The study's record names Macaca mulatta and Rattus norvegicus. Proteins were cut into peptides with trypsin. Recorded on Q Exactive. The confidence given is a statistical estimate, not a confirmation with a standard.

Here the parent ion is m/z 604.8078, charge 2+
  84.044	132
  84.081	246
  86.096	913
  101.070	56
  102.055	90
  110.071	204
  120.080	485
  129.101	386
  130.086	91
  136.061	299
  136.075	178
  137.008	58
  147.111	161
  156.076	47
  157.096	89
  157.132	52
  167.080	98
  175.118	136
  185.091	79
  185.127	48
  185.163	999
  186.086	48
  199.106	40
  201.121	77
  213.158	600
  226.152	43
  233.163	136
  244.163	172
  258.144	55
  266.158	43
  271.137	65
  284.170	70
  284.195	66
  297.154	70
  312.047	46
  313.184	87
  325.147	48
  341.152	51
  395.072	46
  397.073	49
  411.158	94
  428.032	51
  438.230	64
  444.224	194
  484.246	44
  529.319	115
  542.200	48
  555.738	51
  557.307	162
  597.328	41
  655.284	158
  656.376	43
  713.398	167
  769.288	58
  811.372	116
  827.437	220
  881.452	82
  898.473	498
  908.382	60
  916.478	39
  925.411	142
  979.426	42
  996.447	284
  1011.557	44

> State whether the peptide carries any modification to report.
Yes. Modification entry: phosphorylation on S9.

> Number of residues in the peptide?
11 residues.

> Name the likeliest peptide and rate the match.
1. VLANGVLMS[Phospho]PK	99%

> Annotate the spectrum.
84.081 = Imm-K-NH3; 86.096 = Imm-L/I; 129.101 = y1-H2O; 130.086 = y1-NH3; 147.111 = y1; 157.096 = GV internal; 157.132 = LA-CO internal; 185.127 = LA internal; 185.163 = a2; 186.086 = AN internal; 213.158 = b2; 226.152 = y2-H2O; 244.163 = y2; 271.137 = NGV internal; 284.195 = b3; 313.184 = y3-H3PO4; 411.158 = y3; 438.230 = b5-NH3; 444.224 = y4-H3PO4; 542.200 = y4; 557.307 = y5-H3PO4; 655.284 = y5; 656.376 = y6-H3PO4; 713.398 = y7-H3PO4; 811.372 = y7; 827.437 = y8-H3PO4; 898.473 = y9-H3PO4; 908.382 = y8-NH3; 925.411 = y8; 979.426 = y9-NH3; 996.447 = y9; 1011.557 = y10-H3PO4

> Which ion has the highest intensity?
The peak at m/z 185.163 is a2: the first 2 residues (VL), charge 1+, minus CO.

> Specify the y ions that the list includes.
y1, y2, y3, y4, y5, y7, y8 and y9.